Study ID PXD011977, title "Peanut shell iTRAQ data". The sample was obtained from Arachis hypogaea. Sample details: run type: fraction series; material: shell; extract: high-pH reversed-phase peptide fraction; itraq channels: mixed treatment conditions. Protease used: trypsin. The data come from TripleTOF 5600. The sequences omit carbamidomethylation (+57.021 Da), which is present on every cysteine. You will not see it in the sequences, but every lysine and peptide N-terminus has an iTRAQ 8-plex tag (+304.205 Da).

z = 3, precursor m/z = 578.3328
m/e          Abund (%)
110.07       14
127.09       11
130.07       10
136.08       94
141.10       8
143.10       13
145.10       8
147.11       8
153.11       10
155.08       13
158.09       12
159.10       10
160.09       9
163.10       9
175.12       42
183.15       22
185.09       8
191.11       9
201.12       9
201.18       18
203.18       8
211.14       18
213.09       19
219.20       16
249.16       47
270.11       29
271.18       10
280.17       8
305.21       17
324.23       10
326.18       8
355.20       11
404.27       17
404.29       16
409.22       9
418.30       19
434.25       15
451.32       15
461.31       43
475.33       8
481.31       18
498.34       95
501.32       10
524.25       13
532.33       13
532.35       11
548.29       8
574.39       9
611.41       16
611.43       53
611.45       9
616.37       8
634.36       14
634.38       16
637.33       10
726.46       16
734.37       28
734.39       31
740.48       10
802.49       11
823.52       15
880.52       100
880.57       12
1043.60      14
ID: VGPISAAVPIN[+0.9840]SFR
Conf.: 0.70
Precursor neutral mass: 1731.977 Da
Explained peaks: 158.09 y1-NH3; 175.12 y1; 404.29 b1; 409.22 y3; 461.31 b2; 524.25 y4; 637.33 y5; 734.39 y6